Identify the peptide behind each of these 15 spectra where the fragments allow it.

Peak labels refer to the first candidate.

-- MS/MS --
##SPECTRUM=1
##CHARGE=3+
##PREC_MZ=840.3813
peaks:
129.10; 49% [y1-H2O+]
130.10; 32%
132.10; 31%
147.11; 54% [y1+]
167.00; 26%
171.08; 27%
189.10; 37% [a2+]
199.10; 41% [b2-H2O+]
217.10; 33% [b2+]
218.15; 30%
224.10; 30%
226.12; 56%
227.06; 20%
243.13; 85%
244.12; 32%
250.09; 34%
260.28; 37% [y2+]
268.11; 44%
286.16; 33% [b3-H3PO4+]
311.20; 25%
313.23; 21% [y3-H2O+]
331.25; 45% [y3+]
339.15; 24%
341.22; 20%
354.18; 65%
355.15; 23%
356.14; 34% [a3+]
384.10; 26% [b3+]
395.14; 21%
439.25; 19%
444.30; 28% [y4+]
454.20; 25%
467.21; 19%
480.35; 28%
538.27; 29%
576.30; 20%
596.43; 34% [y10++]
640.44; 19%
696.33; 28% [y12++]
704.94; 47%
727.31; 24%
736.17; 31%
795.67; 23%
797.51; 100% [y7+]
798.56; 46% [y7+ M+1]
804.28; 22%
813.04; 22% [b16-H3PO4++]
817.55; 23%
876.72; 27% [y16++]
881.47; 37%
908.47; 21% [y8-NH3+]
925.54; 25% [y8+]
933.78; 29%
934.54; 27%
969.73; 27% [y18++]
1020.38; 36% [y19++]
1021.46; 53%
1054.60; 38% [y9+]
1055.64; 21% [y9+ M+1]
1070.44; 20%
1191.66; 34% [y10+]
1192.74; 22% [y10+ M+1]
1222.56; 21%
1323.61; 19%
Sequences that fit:
- SES[+79.9663]PTADSDASSLHEQPQQIAIK: 0.90
- S[+79.9663]ESPTADSDASSLHEQPQQIAIK: 0.05
PTMs: phosphorylation on S3 | From protein: Microfibrillar-associated protein 3-like (Mfap3l, Q9D3X9)

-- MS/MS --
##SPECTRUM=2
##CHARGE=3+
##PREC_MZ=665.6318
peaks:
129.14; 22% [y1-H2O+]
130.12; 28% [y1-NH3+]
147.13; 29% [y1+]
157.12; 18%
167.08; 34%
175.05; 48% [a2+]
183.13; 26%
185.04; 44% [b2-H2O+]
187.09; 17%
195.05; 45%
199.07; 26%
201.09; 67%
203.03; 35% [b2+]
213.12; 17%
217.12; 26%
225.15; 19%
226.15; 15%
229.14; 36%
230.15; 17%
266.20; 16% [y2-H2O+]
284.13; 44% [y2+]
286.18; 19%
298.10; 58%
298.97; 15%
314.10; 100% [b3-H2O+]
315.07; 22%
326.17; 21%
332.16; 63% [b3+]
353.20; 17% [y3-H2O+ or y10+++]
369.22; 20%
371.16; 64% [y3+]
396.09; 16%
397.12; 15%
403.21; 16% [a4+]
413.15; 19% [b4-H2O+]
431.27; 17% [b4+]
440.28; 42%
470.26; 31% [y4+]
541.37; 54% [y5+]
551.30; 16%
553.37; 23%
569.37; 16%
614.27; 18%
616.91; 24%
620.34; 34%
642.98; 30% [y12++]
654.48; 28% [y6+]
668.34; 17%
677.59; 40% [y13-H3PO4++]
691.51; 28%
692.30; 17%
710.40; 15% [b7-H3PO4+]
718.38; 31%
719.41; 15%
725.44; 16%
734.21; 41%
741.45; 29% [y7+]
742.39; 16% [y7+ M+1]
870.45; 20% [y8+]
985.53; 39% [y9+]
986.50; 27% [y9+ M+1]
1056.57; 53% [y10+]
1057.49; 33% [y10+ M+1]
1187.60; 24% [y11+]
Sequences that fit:
- DSEVLS[+79.9663]PMADESLAVSHK: 0.99
PTMs: phosphorylation on S6 | From protein: Ankyrin-2 (Ank2, Q8C8R3)

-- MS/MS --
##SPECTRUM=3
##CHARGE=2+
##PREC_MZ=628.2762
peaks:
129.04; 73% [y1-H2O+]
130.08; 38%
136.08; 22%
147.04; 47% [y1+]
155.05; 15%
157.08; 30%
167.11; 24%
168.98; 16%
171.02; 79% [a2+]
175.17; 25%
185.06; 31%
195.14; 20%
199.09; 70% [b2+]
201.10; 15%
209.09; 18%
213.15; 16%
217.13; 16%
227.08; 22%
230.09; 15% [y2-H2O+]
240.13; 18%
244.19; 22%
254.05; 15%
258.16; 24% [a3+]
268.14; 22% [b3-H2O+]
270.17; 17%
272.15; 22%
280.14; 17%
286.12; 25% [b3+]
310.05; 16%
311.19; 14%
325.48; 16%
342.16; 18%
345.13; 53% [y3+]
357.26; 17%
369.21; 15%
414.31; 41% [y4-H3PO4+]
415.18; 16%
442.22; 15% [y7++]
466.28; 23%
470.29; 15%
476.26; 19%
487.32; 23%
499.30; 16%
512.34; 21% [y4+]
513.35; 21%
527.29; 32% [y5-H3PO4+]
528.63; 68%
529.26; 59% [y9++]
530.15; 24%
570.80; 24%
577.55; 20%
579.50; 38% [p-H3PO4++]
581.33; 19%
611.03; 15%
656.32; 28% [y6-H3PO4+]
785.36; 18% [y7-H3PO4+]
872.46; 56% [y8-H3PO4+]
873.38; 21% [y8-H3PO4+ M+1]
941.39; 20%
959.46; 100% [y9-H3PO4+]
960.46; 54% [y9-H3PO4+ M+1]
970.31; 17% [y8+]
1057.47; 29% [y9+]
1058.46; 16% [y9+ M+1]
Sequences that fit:
- TPSSEEIS[+79.9663]PTK: 0.98
PTMs: phosphorylation on S8 | From protein: RalA-binding protein 1 (Ralbp1, Q62172)

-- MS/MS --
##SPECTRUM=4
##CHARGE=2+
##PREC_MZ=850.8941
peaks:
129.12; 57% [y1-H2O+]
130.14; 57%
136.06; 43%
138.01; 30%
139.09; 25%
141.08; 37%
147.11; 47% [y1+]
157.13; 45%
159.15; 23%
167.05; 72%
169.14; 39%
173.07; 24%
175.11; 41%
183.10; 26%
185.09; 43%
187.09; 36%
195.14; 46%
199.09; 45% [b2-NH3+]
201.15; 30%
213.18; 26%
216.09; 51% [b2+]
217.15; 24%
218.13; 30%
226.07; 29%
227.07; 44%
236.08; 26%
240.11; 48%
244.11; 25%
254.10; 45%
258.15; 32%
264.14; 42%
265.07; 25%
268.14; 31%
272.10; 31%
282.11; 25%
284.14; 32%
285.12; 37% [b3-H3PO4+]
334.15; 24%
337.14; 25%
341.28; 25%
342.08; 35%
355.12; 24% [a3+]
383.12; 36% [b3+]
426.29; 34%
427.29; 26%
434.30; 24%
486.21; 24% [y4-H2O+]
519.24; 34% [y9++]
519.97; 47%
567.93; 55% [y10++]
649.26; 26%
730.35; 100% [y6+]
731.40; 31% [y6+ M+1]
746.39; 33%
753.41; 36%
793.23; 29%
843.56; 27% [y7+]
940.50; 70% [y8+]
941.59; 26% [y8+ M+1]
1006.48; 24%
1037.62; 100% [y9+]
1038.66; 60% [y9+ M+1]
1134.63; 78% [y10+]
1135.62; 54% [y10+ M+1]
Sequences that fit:
- SQS[+79.9663]PSPPPLPEDLEK: 0.95
PTMs: phosphorylation on S3 | From protein: Apoptotic chromatin condensation inducer in the nucleus (Acin1, Q9JIX8)

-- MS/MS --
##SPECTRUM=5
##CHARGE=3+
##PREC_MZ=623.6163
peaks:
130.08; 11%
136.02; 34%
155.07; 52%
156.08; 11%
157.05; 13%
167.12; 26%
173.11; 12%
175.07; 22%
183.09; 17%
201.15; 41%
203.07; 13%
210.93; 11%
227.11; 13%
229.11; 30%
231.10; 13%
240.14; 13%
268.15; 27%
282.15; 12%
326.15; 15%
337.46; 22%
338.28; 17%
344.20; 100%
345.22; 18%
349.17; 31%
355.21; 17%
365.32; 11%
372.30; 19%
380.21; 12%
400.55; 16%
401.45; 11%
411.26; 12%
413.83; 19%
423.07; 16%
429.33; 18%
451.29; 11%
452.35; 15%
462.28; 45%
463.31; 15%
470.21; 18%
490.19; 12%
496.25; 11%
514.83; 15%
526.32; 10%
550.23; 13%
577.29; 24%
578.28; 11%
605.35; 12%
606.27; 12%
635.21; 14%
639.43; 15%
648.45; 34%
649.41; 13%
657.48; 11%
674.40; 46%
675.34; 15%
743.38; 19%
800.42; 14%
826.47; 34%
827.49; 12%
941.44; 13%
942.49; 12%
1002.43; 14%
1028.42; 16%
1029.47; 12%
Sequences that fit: unidentified

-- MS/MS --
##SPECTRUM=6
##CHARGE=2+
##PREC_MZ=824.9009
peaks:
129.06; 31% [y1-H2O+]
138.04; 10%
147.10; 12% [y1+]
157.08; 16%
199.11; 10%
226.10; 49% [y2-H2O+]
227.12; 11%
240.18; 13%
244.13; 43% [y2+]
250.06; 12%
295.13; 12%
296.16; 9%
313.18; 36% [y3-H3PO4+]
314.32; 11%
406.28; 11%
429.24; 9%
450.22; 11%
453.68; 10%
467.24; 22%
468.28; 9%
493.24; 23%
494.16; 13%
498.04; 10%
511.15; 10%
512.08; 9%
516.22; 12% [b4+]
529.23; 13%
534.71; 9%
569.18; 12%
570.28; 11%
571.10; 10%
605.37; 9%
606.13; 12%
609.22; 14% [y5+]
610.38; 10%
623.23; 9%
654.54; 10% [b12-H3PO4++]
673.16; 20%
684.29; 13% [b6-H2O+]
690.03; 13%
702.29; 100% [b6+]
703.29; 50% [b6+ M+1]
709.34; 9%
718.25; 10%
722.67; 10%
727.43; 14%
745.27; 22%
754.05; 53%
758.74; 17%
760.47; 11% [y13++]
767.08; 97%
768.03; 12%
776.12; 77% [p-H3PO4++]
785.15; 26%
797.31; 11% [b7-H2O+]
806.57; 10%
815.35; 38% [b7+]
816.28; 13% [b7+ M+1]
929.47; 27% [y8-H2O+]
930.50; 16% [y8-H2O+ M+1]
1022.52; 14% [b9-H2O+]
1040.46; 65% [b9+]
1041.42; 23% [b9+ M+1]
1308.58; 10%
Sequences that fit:
- ERTEADLPKPTS[+79.9663]PK: 0.95
- ERTEADLPKPT[+79.9663]SPK: 0.05
PTMs: phosphorylation on S12 | From protein: SH3 domain-binding protein 1 (Sh3bp1, P55194)

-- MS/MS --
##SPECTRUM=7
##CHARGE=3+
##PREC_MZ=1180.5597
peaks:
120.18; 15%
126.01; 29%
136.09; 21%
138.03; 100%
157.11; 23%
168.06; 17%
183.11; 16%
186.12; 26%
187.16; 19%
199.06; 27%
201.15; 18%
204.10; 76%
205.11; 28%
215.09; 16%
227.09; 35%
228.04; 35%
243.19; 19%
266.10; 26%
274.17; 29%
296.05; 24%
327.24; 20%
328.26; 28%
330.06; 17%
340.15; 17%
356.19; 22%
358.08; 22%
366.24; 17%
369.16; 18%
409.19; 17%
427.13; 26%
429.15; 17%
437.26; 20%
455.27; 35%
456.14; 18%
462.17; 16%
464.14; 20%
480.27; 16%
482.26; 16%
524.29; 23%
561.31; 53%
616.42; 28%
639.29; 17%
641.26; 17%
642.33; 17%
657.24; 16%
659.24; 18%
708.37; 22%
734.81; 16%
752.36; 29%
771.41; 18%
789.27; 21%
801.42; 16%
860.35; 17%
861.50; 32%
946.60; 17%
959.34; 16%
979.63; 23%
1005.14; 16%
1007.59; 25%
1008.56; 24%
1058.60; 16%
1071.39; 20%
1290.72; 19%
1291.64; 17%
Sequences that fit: unassigned

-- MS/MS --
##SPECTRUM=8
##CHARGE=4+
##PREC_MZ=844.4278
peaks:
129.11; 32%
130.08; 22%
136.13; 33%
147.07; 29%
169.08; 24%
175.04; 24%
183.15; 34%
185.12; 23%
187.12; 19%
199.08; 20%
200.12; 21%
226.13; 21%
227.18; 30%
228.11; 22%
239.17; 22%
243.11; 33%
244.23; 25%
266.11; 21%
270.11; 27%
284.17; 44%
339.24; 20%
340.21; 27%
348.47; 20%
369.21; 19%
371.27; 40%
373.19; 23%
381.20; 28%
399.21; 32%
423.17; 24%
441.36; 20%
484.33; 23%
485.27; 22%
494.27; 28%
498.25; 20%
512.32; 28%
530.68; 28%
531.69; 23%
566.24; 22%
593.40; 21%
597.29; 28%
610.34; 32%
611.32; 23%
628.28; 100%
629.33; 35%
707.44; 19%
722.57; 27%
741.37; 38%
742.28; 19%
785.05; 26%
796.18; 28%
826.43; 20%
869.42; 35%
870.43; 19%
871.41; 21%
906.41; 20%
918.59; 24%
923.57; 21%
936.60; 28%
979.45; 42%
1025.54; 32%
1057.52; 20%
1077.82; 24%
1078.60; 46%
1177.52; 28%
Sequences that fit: no peptide assigned

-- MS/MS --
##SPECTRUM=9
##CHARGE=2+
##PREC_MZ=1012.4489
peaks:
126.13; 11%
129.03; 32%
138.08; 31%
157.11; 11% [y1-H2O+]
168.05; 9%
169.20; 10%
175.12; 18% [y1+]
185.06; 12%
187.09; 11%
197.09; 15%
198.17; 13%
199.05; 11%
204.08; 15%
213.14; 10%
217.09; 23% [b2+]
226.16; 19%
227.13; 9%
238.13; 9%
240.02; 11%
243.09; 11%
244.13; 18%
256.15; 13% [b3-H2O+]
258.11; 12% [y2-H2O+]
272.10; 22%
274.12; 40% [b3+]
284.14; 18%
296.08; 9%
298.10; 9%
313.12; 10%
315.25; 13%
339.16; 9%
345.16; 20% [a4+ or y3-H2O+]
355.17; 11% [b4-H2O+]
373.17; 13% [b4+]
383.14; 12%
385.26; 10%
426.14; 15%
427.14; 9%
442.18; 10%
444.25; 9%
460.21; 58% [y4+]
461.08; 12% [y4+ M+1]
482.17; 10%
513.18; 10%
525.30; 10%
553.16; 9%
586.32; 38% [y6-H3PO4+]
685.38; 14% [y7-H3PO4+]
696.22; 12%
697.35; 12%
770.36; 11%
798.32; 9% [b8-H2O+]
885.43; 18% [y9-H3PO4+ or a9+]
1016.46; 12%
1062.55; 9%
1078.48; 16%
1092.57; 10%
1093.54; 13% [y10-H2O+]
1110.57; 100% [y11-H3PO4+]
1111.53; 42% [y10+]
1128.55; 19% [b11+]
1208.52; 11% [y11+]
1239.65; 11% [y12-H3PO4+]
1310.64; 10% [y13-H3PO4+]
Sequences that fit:
- SEGVQDAEPQSLVGS[+79.9663]PSTR: 0.95
PTMs: phosphorylation on S15 | From protein: Rho guanine nucleotide exchange factor 12 (Arhgef12, Q8R4H2)

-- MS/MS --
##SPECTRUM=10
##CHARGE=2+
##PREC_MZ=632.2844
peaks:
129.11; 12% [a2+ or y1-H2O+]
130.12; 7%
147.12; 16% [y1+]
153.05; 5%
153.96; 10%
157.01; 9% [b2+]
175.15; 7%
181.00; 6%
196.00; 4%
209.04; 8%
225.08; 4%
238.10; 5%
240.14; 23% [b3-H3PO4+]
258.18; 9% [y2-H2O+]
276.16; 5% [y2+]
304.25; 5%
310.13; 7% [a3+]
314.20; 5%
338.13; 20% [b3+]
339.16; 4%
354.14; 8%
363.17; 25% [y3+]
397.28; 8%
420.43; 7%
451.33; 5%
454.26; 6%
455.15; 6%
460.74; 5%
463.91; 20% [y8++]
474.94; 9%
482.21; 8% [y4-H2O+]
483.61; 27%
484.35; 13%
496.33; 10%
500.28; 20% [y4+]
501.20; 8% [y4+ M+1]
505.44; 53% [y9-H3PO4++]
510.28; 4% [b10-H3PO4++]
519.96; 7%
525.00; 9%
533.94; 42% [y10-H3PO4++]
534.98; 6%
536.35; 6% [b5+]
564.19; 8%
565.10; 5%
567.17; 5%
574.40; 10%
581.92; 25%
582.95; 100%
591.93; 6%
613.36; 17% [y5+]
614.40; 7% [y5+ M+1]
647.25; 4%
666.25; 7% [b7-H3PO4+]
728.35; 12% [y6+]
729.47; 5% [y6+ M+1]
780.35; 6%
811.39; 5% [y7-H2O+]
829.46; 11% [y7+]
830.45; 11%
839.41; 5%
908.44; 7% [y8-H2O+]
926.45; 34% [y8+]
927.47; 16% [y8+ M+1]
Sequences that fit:
- VGT[+79.9663]PTDIHSEK: 0.99
PTMs: phosphorylation on T3 | From protein: Ankyrin-2 (Ank2, Q8C8R3)

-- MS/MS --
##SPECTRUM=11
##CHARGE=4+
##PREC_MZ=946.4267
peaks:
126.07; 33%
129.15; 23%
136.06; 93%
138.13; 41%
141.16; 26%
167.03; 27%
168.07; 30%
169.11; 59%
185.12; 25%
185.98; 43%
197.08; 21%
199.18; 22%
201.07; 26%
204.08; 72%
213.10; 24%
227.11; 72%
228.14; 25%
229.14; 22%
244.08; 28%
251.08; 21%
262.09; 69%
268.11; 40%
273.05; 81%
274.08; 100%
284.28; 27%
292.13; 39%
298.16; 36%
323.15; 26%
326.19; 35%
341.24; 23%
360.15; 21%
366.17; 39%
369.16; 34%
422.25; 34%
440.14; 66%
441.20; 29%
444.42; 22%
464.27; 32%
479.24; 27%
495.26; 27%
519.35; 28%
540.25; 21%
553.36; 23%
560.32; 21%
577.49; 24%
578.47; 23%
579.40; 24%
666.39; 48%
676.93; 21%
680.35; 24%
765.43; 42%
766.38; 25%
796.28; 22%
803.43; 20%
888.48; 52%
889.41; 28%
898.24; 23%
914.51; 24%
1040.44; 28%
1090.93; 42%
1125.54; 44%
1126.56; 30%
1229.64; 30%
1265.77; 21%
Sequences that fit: no confident match

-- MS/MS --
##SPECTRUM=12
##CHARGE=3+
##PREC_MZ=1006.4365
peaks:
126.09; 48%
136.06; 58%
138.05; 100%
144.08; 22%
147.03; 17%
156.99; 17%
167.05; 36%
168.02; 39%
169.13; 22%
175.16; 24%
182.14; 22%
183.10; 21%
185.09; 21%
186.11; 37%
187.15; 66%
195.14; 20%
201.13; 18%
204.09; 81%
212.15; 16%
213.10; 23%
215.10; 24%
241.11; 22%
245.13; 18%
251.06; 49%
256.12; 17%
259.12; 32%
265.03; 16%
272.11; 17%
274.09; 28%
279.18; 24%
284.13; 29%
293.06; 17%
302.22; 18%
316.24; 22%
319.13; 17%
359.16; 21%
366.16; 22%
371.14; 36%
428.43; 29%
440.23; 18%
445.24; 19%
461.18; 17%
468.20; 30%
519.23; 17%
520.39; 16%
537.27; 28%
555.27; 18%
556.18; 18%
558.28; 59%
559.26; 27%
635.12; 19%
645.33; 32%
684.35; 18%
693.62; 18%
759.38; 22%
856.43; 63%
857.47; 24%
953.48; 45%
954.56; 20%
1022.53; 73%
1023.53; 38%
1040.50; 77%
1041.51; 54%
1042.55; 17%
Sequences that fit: unassigned

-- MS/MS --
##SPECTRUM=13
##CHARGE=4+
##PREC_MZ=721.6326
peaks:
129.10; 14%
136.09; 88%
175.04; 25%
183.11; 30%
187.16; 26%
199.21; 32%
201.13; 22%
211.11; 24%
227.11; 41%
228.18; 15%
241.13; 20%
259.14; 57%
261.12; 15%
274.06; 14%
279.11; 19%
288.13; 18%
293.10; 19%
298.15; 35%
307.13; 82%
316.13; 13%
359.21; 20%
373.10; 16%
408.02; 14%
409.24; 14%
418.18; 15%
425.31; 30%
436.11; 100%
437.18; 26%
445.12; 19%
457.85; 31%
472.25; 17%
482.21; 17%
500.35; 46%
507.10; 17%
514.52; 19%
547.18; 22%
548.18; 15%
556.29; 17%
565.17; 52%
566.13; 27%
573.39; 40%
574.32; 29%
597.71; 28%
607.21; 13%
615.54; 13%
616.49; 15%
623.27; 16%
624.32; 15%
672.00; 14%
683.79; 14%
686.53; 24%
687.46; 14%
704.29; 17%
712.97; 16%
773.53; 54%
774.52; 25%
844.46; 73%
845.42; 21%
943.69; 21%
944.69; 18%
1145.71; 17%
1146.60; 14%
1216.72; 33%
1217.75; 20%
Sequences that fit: none found

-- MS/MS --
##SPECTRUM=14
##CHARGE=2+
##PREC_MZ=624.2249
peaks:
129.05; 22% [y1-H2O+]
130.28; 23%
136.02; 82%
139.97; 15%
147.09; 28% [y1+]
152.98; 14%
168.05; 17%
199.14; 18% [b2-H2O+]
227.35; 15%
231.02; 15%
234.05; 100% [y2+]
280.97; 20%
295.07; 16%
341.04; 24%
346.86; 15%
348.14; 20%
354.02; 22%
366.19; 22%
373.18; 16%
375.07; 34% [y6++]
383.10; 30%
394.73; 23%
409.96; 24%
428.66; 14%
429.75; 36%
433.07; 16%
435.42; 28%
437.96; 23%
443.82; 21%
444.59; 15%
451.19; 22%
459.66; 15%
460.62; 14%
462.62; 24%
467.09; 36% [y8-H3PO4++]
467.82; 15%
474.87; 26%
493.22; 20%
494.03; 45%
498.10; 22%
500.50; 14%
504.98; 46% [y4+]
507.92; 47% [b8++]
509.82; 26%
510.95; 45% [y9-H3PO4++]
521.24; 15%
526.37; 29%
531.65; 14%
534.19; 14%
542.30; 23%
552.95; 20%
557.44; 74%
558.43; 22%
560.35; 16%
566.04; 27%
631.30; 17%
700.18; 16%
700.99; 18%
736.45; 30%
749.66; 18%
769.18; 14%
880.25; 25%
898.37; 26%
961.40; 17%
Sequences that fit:
- ESS[+79.9663]DEDRDSK: 0.80
- ES[+79.9663]SDEDRDSK: 0.15
From protein: Rab-like protein 6 (Rabl6, Q5U3K5)

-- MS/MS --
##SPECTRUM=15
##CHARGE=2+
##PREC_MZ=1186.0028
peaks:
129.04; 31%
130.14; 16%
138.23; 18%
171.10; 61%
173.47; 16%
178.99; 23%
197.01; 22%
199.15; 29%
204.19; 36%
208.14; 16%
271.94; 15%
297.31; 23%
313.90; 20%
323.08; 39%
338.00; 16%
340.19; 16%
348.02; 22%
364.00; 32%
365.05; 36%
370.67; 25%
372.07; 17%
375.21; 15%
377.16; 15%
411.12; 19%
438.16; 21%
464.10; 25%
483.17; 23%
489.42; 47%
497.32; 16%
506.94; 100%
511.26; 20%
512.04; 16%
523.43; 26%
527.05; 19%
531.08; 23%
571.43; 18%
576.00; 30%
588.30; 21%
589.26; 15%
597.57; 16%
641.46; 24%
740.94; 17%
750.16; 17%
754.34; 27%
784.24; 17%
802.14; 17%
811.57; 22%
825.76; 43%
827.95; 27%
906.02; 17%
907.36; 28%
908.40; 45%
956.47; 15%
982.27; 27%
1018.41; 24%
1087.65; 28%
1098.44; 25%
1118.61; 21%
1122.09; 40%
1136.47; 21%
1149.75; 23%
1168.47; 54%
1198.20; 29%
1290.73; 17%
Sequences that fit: no confident match

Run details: The sample was obtained from Mus musculus. Instrument for these spectra: Orbitrap Fusion Lumos. Fragments were measured at unit resolution, so match them within 0.5 m/z.